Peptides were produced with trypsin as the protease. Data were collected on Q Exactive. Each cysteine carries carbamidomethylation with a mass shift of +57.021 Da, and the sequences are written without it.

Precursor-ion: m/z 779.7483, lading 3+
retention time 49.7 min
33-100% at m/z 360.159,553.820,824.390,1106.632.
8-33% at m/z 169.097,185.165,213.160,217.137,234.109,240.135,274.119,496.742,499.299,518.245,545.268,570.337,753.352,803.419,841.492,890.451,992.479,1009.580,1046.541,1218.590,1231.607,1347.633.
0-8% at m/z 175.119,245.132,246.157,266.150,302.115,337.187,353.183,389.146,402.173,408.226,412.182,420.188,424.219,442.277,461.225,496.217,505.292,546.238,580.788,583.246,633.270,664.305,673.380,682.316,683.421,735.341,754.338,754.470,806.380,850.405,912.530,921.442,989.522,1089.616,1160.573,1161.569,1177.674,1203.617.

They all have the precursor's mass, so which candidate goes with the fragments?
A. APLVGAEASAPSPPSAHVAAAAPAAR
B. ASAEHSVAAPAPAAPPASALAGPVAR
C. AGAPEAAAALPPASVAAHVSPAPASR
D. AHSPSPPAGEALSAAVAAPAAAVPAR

Option B, ASAEHSVAAPAPAAPPASALAGPVAR. Matched ions (b and y): 4 for A, 28 for B, 1 for C and 4 for D.

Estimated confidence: confident, 99%
Fragment matches: int. AP (169.097), y1+ (175.119), int. AAP (240.135), y2+ (246.157), int. PAP (266.150), int. APAP (337.187), int. PPAS (353.183), int. PAPAA (408.226), int. PPASA (424.219), y4+ (442.277), b10++ (461.225), b5+ (496.217), b11++ (496.742), y5+ (499.299), y11++ (505.292), b12++ (545.268), y12++ (553.820), y6+ (570.337), b13++ (580.788), b6+ (583.246), b7-H2O+ (664.305), y15++ (673.380), b7+ (682.316), y7+ (683.421), b8-H2O+ (735.341), b8+ (753.352), b9-H2O+ (806.380), b9+ (824.390), y9+ (841.492), y10+ (912.530), b10+ (921.442), b11+ (992.479), y11+ (1009.580), b24++ (1046.541), y12-NH3+ (1089.616), y12+ (1106.632), b13+ (1160.573), b13+ isotope (1161.569), y13+ (1177.674), a14+ (1203.617), b14+ (1231.607)